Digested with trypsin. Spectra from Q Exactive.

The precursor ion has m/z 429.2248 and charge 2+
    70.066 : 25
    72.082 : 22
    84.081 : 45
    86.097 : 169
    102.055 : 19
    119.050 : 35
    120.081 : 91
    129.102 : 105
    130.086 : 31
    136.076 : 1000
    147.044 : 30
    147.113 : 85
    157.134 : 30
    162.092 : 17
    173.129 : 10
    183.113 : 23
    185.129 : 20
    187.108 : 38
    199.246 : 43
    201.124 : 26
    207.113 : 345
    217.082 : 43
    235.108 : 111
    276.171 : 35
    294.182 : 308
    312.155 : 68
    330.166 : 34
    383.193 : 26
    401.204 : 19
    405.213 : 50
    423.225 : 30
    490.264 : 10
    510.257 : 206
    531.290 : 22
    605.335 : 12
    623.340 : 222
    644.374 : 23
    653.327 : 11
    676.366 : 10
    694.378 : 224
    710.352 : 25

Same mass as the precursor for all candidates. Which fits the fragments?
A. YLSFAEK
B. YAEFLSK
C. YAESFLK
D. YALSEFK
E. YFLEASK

Candidate D: YALSEFK. Matches among the b and y ions: 2 for A, 4 for B, 4 for C, 7 for D and 2 for E.

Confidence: high, 99%
Identified fragments: 136.076 Y immonium | 207.113 a2 | 294.182 y2 | 694.378 y6 | 623.340 y5 | 510.257 y4 | 86.097 L/I immonium | 235.108 b2 | 129.102 y1-18 | 120.081 F immonium | 147.113 y1 | 312.155 internal-LSE-18 | 405.213 y3-18 | 84.081 K-17 immonium | 217.082 internal-SE | 276.171 y2-18 | 330.166 internal-LSE | 130.086 y1-17 | 423.225 y3 | 157.134 internal-AL-28 | 201.124 internal-LS | 183.113 internal-LS-18 | 185.129 internal-AL | 102.055 E immonium | 401.204 internal-ALSE | 605.335 y5-18 | 676.366 y6-18 | 173.129 internal-LS-28